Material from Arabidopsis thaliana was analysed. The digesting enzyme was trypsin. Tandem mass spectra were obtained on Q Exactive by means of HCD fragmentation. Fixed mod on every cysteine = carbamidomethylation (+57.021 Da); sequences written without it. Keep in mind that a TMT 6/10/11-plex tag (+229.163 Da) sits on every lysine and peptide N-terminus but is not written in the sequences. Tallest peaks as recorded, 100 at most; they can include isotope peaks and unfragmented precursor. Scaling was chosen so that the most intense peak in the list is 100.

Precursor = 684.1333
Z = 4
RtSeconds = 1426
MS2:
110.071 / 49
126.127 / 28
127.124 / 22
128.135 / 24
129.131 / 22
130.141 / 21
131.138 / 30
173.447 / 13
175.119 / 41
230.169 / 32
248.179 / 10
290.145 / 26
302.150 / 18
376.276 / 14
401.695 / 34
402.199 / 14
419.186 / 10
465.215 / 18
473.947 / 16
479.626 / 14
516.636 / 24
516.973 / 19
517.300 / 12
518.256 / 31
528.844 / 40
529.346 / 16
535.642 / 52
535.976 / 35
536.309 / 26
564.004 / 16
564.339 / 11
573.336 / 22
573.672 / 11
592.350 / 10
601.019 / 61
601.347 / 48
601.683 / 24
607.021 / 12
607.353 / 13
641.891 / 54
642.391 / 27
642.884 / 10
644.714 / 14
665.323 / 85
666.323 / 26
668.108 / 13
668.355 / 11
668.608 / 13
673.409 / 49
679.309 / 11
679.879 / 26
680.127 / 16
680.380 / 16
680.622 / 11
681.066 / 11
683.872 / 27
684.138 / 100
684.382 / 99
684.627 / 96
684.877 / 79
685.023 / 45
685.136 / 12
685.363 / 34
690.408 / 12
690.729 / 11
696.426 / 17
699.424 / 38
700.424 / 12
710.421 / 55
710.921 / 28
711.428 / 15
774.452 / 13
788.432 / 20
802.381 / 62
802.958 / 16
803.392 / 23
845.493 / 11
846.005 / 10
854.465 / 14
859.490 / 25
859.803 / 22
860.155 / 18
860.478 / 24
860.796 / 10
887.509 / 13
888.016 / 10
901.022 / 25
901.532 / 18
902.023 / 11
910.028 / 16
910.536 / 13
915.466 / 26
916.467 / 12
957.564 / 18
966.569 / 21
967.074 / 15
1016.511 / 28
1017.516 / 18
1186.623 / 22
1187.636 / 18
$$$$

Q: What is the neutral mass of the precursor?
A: Using (m/z − 1.00728) × 4, the mass is 2732.504 Da.

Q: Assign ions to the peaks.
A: y1 175.119; y2 290.145; y3 419.186; y4 518.256; y5 665.323; y6 802.381; y6^2 401.695; y7 915.466; y8 1016.511; y10 1186.623; b4 699.424; b5^2 528.844; b7^2 641.891; b8^2 710.421; b8^3 473.947; b9^2 774.452; b9^3 516.636; b10^2 802.958; b10^3 535.642; b11^2 859.490; b11^3 573.336; b12^2 910.028; b12^3 607.021; b13^2 966.569; b13^3 644.714; b14^3 690.408; b12-H2O^2 901.022; b13-H2O^2 957.564; p-NH3^4 679.879; QDK internal 601.347; immonium H 110.071; whole tag 230.169; reporter 126.127; reporter 127.124; reporter 128.135; reporter 129.131; reporter 130.141; reporter 131.138; y6^2 M+1 402.199; b9^3 M+1 516.973; b5^2 M+1 529.346; b10^3 M+1 535.976; b10^3 M+2 536.309; b11^3 M+1 573.672; b12^3 M+1 607.353; b7^2 M+1 642.391; y5 M+1 666.323; p-NH3^4 M+1 680.127; p-NH3^4 M+2 680.380; b4 M+1 700.424; b8^2 M+1 710.921; b8^2 M+2 711.428; b12^2 M+1 910.536; y7 M+1 916.467; b13^2 M+1 967.074; y8 M+1 1017.516; y10 M+1 1187.636

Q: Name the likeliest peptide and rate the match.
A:
* LLQDKPEHQGLTLHFVEDR (high)

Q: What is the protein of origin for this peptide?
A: Ribosomal RNA small subunit methyltransferase G (At2g45990, A0A178W200), residues 197 to 215.

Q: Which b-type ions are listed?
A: b4, b5, b7, b8, b9, b10, b11, b12, b13 and b14.

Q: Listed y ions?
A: y1, y2, y3, y4, y5, y6, y7, y8 and y10.

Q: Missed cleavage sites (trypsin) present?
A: It has none.